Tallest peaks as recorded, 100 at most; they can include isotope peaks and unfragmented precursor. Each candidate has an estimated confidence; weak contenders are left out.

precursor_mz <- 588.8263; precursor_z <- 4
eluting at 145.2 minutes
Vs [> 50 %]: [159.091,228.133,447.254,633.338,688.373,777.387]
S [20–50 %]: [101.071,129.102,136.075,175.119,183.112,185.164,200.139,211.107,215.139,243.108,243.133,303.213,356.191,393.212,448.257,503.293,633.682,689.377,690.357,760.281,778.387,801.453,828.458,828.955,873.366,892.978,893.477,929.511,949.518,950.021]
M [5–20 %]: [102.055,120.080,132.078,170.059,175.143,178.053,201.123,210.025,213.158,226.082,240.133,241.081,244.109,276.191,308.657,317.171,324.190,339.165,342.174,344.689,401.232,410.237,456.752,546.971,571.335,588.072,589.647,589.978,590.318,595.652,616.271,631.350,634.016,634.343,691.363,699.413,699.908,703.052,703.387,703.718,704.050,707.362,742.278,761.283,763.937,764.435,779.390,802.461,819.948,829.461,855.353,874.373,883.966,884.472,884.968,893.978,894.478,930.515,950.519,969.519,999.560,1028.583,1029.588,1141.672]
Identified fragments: imm Q (101.07), imm E (102.06), y1 (175.12), a2 (200.14), b2-NH3 (211.11), b2 (228.13), y2 (303.21), b3-NH3 (339.17), NQV internal (342.17), y6^2 (344.69), b3 (356.19), y7^2 (401.23), y8-NH3^2 (456.75), y4 (503.29), y10^2 (571.34), y15^3 (595.65), y5 (631.35), y6 (688.37), y6 13C (689.38), y12^2 (699.41), y12^2 13C (699.91), y13^2 (763.94), y13^2 13C (764.44), y7 (801.45), y7 13C (802.46), y14-NH3^2 (819.95), y14^2 (828.46), y14^2 13C (828.96), y14^2 13C2 (829.46), y15-H2O^2 (883.97), y15-NH3^2 (884.47), y15-NH3^2 13C (884.97), y15^2 (892.98), y15^2 13C (893.48), y15^2 13C2 (893.98), y15^2 13C3 (894.48), y8 (929.51), y8 13C (930.52), y16^2 (949.52), y16^2 13C (950.02), y16^2 13C2 (950.52), y9 (1028.58), y9 13C (1029.59), y10 (1141.67)
First choice: LNQVLEEEQKLVQLGQAEKR [confident, 99%]
Formula: C101H174N30O34 | Calculated monoisotopic mass: 2351.2809 Da | Error: -2.0 ppm | Bonds covered: 16 of 19 | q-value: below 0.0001 | Protein: Ubiquinone biosynthesis protein COQ9, mitochondrial (Coq9, Q8K1Z0) | Residues: 152-171 | Observed mass: 2351.276 Da

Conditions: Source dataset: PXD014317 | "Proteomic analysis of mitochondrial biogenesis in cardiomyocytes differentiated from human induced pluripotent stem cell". The study covers Homo sapiens and Mus musculus. Sample details: material: heart; time: adult (90 days); extract: mitochondria-enriched protein extract. The proteins were cleaved with trypsin. Instrument of acquisition: Q Exactive.